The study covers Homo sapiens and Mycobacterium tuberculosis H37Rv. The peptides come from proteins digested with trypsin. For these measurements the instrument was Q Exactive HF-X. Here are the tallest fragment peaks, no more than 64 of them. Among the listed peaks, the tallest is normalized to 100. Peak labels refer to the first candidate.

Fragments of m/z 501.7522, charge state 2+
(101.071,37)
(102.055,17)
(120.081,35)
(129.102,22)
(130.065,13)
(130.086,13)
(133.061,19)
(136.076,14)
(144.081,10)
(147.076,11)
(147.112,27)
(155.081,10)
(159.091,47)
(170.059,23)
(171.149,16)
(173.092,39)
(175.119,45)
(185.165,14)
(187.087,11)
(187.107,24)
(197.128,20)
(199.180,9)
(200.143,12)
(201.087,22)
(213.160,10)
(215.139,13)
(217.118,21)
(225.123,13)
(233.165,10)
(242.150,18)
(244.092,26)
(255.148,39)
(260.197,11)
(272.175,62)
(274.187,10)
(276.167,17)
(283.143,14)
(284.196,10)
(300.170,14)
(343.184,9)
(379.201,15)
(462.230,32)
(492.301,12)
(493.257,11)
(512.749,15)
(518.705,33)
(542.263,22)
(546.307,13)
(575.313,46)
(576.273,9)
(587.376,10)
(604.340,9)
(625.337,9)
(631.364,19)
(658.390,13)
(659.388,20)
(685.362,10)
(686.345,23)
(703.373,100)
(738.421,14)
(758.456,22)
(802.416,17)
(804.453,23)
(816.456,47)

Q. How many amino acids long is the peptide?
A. The peptide is 8 residues long.

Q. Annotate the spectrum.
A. a2 (173.09) | imm F (120.08) | y1 (147.11) | y4 (542.26) | b2 (201.09) | y1-H2O (129.10) | y6 (802.42) | imm E (102.06) | y3 (379.20) | imm Y (136.08) | y1-NH3 (130.09)

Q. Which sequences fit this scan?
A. AEFIYTMK
Certainty: 95%

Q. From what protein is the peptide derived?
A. Energy-dependent translational throttle protein EttA (ettA, P9WQK3, Mycobacterium tuberculosis), residues 2 to 9.